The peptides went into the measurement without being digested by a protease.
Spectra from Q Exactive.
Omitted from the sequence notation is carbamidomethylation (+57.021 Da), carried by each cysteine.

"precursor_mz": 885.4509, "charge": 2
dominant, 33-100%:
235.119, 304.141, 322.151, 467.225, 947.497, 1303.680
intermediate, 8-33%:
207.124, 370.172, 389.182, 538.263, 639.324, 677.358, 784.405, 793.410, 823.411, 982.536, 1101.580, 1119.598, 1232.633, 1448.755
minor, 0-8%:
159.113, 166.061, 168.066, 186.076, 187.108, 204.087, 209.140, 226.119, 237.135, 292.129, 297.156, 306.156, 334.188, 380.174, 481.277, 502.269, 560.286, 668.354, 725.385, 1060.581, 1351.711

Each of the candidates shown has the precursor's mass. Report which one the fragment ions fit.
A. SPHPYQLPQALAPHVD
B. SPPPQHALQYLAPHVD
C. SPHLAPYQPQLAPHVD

A: SPHPYQLPQALAPHVD. The b and y ions that match come to 13 for A, 7 for B and 9 for C.

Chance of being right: 99%
Peak assignments: 370.172: y3 | 467.225: y4 | 538.263: y5 | 947.497: y9 | 1060.581: y10 | 1351.711: y12 | 1448.755: y13 | 793.410: y14^2+ | 322.151: b3 | 823.411: b7 | 560.286: b10^2+ | 1232.633: b11 | 1303.680: b12 | 784.405: y14-H2O^2+ | 304.141: b3-H2O | 207.124: internal PH-CO | 209.140: internal HV-CO | 226.119: internal PQ | 235.119: internal PH | 237.135: internal HV | 292.129: internal YQ | 297.156: internal PQA | 306.156: internal APH | 334.188: internal PHV | 389.182: internal PYQ | 481.277: internal PQALA | 502.269: internal PYQL